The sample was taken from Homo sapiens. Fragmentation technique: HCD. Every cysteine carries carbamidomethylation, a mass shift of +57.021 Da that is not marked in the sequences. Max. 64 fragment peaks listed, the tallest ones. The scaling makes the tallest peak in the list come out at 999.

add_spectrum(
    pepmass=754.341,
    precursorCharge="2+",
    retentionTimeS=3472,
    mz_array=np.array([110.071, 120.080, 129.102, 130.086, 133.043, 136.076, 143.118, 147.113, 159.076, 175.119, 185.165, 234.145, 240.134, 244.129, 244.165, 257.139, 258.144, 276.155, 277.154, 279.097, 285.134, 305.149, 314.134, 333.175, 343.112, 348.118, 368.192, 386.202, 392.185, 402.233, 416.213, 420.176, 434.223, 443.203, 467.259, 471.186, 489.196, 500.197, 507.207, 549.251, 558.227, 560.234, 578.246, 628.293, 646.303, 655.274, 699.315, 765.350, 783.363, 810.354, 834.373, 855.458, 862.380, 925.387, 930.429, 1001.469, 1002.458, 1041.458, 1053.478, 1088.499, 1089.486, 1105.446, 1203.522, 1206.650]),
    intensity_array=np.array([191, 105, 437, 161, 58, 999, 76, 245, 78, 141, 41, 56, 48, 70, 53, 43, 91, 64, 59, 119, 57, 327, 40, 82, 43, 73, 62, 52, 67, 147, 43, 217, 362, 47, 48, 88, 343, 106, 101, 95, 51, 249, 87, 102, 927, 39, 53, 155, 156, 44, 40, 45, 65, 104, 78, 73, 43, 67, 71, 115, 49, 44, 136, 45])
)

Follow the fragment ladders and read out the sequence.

A neutral mass of 1506.667 Da follows from the precursor at m/z 754.341 with charge 2+.

y series from the C-terminal end, starting value H2O + H+ (19.018):
y1 147.113: +128.095 = K
y2 276.155: +129.042 = E
y3 333.175: +57.020 = G
y4 434.223: +101.048 = T
y5 549.251: +115.028 = D
y6 646.303: +97.052 = P
y7 783.363: +137.060 = H
y8 930.429: +147.066 = F
y9 1001.469: +71.040 = A
y10 1088.499: +87.030 = S
y11 1203.522: +115.023 = D
Last y ion to whole peptide (MH+): 304.15 = a gap, not read here

Take a proton (1.007) as the start and read the b series from the N-terminus:
b? 305.149: +304.142 = a gap, not read here
b? 420.176: +115.027 = D
b? 507.207: +87.031 = S
b? 578.246: +71.039 = A
b? 862.380: +284.134 = a gap (could be F + H, in either order)

That gives {304.142}DSAFHPDTGEK; these steps do not settle the rest.

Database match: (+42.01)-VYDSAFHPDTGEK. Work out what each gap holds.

304.142 = (+42.01)-VY (calculated 304.142)
Calculated mass 1506.663 Da; observed 1506.667 Da.

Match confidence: very high, 99%
Peak labels: 110.071 imm H; 120.080 imm F; 129.102 y1-H2O; 130.086 y1-NH3; 136.076 imm Y; 147.113 y1; 159.076 internal SA; 257.139 internal FH-CO; 258.144 y2-H2O; 276.155 y2; 277.154 a2; 279.097 internal YD; 285.134 internal FH; 305.149 b2; 314.134 internal PDT; 333.175 y3; 392.185 y7^2+; 416.213 y4-H2O; 420.176 b3; 434.223 y4; 443.203 internal SAFH; 489.196 b4-H2O; 500.197 internal PDTGE; 507.207 b4; 549.251 y5; 560.234 b5-H2O; 578.246 b5; 628.293 y6-H2O; 646.303 y6; 765.350 y7-H2O; 783.363 y7; 834.373 a7; 862.380 b7; 930.429 y8; 1001.469 y9; 1088.499 y10; 1203.522 y11